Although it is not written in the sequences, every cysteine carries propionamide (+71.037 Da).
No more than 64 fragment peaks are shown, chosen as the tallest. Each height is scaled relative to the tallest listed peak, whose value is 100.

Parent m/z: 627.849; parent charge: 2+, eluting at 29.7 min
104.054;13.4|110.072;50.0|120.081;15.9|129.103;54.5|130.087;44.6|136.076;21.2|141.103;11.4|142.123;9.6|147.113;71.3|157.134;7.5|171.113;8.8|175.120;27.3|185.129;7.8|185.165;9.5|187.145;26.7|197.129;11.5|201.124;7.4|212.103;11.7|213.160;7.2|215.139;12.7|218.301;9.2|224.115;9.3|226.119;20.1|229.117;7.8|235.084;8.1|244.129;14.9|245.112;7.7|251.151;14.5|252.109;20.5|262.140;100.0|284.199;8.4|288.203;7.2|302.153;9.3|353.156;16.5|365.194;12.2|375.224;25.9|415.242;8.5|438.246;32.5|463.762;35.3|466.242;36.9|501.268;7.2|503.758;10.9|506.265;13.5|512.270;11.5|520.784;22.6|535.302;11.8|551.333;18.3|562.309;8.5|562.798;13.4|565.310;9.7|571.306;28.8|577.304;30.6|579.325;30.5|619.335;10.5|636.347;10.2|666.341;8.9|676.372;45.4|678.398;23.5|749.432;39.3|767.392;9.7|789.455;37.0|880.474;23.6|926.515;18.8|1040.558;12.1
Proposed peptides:
#1 ITNHLVAMIDK, 99%
PTMs: none | Formula: C55H95N15O16S | Monoisotopic mass: 1253.6802 Da | Backbone bonds with an ion: 10 of 10 | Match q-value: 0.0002 | Observed mass: 1253.683 Da | Order not shown by the fragments: none
Fragment ions: Imm-M (104.054); Imm-H (110.072); y1-H2O (129.103); y1-NH3 (130.087); y1 (147.113); int. VA (171.113); int. LV-CO (185.165); a2 (187.145); b2-H2O (197.129); int. ID-CO (201.124); int. LV (213.160); b2 (215.139); int. NH-CO (224.115); int. ID (229.117); y2-H2O (244.129); y2-NH3 (245.112); int. HL (251.151); int. NH (252.109); y2 (262.140); int. LVA (284.199); int. VAM (302.153); int. TNH (353.156); int. NHL (365.194); y3 (375.224); a4 (438.246); y8++ (463.762); b4 (466.242); y4 (506.265); y9-NH3++ (512.270); y9++ (520.784); a5 (551.333); y10-NH3++ (562.798); y10++ (571.306); y5 (577.304); b5 (579.325); precursor-NH3++ (619.335); y6 (676.372); b6 (678.398); b7 (749.432); y7 (789.455); b8 (880.474); y8 (926.515); y9 (1040.558)

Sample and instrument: Digest: trypsin. MS/MS acquired on Q Exactive.